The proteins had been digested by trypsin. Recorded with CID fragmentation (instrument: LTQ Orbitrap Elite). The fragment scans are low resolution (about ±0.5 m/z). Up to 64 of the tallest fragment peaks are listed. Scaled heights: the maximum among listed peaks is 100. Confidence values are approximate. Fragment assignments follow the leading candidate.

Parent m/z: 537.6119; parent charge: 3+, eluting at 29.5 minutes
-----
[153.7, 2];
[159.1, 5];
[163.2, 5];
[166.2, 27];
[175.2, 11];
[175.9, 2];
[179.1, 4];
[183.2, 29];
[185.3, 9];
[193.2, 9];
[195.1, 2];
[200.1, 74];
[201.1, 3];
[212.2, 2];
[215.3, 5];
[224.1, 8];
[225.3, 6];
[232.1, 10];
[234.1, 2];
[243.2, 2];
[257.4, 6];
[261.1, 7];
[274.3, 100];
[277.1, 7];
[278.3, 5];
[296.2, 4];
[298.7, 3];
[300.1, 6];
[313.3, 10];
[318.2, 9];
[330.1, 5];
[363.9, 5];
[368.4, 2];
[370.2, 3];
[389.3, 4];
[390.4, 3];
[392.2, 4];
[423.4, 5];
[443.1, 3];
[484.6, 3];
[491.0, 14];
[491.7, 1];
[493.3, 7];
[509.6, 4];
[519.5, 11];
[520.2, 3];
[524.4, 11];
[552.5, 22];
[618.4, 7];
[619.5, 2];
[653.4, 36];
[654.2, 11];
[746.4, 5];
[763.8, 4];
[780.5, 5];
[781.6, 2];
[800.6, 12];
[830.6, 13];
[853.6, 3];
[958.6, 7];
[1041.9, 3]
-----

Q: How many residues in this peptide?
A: Residue count: 13.

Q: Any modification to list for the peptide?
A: None to report.

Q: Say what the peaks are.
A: 175.2 (y1); 183.2 (b2-NH3); 200.1 (b2); 274.3 (y2); 296.2 (b3-NH3); 313.3 (b3); 389.3 (y3); 423.4 (b4-H2O); 552.5 (y4); 653.4 (y5); 654.2 (y5+i); 830.6 (b7); 958.6 (b8)

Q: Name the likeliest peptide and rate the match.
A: AQLKPYEQTYDVR
ID confidence: confident

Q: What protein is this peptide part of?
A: Sperm-associated microtubule inner protein 5 (Spmip5, Q9CQT6), residues 147 to 159.

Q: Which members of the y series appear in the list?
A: y1, y2, y3, y4 and y5.

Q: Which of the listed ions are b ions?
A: b2, b3, b7 and b8.